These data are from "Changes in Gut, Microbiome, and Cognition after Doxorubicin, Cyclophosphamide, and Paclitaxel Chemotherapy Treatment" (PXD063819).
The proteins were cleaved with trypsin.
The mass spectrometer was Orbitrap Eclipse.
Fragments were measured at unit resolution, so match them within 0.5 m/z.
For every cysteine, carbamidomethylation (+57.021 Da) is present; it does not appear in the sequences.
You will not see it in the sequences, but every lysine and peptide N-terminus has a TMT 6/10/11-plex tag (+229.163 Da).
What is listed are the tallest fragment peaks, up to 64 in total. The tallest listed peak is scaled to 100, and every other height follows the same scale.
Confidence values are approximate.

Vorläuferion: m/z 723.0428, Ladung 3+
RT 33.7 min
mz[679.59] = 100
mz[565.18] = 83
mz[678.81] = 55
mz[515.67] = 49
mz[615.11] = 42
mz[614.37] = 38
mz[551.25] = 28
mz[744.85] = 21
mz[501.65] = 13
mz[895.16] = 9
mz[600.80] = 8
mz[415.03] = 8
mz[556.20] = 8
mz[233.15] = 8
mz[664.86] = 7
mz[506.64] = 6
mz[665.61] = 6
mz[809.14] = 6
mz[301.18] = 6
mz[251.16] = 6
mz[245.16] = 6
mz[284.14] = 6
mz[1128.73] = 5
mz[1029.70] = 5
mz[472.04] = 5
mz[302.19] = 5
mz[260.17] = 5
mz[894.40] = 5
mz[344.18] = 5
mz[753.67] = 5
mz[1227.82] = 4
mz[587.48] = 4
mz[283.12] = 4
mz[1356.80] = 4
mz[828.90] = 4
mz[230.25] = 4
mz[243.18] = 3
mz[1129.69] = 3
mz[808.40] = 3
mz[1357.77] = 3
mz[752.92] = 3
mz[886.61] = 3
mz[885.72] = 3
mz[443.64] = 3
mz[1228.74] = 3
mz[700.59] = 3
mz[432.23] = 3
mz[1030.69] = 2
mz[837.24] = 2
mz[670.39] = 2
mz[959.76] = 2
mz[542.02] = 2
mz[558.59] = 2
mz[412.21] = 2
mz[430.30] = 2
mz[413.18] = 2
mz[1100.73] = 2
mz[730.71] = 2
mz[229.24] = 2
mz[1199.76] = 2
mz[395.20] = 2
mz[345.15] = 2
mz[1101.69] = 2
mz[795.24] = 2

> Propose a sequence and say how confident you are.
1. KIQGGSVVEMQGDEMT, probability 99%

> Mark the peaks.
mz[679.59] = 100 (none)
mz[565.18] = 83 (b(7)^2)
mz[678.81] = 55 (b(9)^2)
mz[515.67] = 49 (b(6)^2)
mz[615.11] = 42 (none)
mz[614.37] = 38 (b(8)^2)
mz[551.25] = 28 (none)
mz[744.85] = 21 (b(10)^2)
mz[501.65] = 13 (none)
mz[895.16] = 9 (none)
mz[600.80] = 8 (none)
mz[415.03] = 8 (b(3)^2)
mz[556.20] = 8 (none)
mz[233.15] = 8 (y(2)-H2O)
mz[664.86] = 7 (none)
mz[506.64] = 6 (none)
mz[665.61] = 6 (none)
mz[809.14] = 6 (none)
mz[301.18] = 6 (none)
mz[251.16] = 6 (y(2))
mz[245.16] = 6 (none)
mz[284.14] = 6 (none)
mz[1128.73] = 5 (b(7))
mz[1029.70] = 5 (b(6))
mz[472.04] = 5 (b(5)^2)
mz[302.19] = 5 (none)
mz[260.17] = 5 (none)
mz[894.40] = 5 (none)
mz[344.18] = 5 (none)
mz[753.67] = 5 (none)
mz[1227.82] = 4 (b(8))
mz[587.48] = 4 (b(1))
mz[283.12] = 4 (none)
mz[1356.80] = 4 (b(9))
mz[828.90] = 4 (none)
mz[230.25] = 4 (none)
mz[243.18] = 3 (none)
mz[1129.69] = 3 (b(7) M+1)
mz[808.40] = 3 (none)
mz[1357.77] = 3 (b(9) M+1)
mz[752.92] = 3 (none)
mz[886.61] = 3 (none)
mz[885.72] = 3 (none)
mz[443.64] = 3 (none)
mz[1228.74] = 3 (b(8) M+1)
mz[700.59] = 3 (b(2))
mz[432.23] = 3 (none)
mz[1030.69] = 2 (b(6) M+1)
mz[837.24] = 2 (b(12)^2)
mz[670.39] = 2 (none)
mz[959.76] = 2 (none)
mz[542.02] = 2 (none)
mz[558.59] = 2 (none)
mz[412.21] = 2 (none)
mz[430.30] = 2 (none)
mz[413.18] = 2 (none)
mz[1100.73] = 2 (none)
mz[730.71] = 2 (none)
mz[229.24] = 2 (none)
mz[1199.76] = 2 (none)
mz[395.20] = 2 (none)
mz[345.15] = 2 (none)
mz[1101.69] = 2 (none)
mz[795.24] = 2 (none)

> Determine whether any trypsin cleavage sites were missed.
Yes, 1; the enzyme did not cut after K1.